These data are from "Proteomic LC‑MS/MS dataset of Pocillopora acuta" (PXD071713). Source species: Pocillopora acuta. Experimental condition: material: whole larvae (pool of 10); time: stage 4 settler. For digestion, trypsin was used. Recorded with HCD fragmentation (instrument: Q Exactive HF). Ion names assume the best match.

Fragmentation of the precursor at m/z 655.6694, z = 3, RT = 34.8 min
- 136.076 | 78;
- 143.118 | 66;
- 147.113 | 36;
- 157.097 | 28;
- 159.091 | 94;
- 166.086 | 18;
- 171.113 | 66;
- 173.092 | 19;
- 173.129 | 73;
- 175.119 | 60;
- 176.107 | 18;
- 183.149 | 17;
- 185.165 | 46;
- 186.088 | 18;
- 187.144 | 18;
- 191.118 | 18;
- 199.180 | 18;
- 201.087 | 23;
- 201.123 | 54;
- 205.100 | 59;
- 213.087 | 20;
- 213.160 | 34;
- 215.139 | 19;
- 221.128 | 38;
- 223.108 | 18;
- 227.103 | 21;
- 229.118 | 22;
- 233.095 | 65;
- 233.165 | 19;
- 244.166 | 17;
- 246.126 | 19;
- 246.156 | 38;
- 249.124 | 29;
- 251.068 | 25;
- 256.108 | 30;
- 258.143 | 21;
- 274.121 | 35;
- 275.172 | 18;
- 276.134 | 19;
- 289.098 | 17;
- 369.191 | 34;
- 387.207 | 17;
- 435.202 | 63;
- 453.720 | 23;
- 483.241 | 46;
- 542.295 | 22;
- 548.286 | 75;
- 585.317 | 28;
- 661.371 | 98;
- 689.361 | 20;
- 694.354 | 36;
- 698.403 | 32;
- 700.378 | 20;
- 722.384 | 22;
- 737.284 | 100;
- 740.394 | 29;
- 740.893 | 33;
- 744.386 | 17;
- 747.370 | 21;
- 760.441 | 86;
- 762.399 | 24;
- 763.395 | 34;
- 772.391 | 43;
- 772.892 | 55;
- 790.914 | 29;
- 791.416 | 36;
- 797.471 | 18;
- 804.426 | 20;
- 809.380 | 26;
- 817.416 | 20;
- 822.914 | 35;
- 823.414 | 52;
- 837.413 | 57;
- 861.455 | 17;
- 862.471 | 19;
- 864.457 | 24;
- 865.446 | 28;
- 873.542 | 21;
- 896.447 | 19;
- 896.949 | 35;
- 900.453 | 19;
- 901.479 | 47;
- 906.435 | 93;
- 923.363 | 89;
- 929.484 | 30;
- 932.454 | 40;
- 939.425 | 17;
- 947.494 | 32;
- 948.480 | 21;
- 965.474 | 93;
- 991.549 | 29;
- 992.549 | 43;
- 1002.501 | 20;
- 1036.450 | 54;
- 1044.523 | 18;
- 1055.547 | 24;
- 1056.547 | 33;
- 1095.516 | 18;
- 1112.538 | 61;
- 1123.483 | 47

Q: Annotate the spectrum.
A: y1+ at 147.113 | b2+ at 186.088 | y2-NH3+ at 258.143 | y2+ at 275.172 | y3+ at 435.202 | b5+ at 542.295 | y4+ at 548.286 | y5+ at 661.371 | b6+ at 689.361 | y6+ at 760.441 | b7+ at 817.416 | b14-NH3++ at 837.413 | b8+ at 932.454

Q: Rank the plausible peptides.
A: GQKVEFQDC(cam)LVLLC(cam)QK
Est. probability: 99%

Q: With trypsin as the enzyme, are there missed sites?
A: Yes; the enzyme missed 1, after K3.

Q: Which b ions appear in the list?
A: b2, b5, b6, b7 and b8.

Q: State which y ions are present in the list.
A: y1, y2, y3, y4, y5 and y6.

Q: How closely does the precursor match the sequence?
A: By calculation the m/z is 655.6693, which means an error of +0.2 ppm.